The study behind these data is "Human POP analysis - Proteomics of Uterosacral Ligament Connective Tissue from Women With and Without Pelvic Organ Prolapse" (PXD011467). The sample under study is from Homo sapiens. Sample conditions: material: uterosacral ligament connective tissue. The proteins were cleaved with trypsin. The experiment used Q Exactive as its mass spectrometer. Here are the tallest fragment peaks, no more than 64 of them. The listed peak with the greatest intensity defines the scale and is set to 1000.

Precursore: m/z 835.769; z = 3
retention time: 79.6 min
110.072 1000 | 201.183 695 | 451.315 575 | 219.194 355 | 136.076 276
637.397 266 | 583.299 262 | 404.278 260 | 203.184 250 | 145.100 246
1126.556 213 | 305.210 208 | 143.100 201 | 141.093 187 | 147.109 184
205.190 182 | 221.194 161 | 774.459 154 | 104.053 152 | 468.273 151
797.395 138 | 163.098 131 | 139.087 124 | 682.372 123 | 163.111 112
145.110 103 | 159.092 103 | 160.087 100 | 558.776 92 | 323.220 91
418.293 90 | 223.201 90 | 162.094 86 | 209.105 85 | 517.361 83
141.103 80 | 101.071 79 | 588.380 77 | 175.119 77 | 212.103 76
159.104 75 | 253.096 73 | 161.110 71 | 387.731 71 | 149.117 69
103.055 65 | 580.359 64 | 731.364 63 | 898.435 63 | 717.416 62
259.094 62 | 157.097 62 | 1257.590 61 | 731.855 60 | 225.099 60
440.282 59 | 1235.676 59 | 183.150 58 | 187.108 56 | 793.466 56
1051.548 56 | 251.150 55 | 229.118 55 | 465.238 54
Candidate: [iTRAQ8plex]-YDVDTLDMVFLDHWK[iTRAQ8plex]
Estimated probability: 99%
Modifications: an iTRAQ 8-plex tag on the N-terminus and an iTRAQ 8-plex tag on K15
Chemical formula: C102[13C]14H173N25[15N]2O32S
Explained intensity: 41%
Backbone bonds with an ion: 10 of 14
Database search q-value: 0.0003
Source protein: Catechol O-methyltransferase (COMT, P21964)
Organism: Homo sapiens
Order not fixed by the main ion series: L6-D7, V9-D12
Fragment annotation: imm(M) = 104.053, imm(H) = 110.072, imm(Y) = 136.076, imm(W) = 159.092, intact tag = 305.210, y3^2 = 387.731, a1 = 440.282, y1 = 451.315, b1 = 468.273, b2 = 583.299, y2 = 637.397, b3 = 682.372, y3 = 774.459, b4 = 797.395, b5 = 898.435, b7 = 1126.556, b8 = 1257.590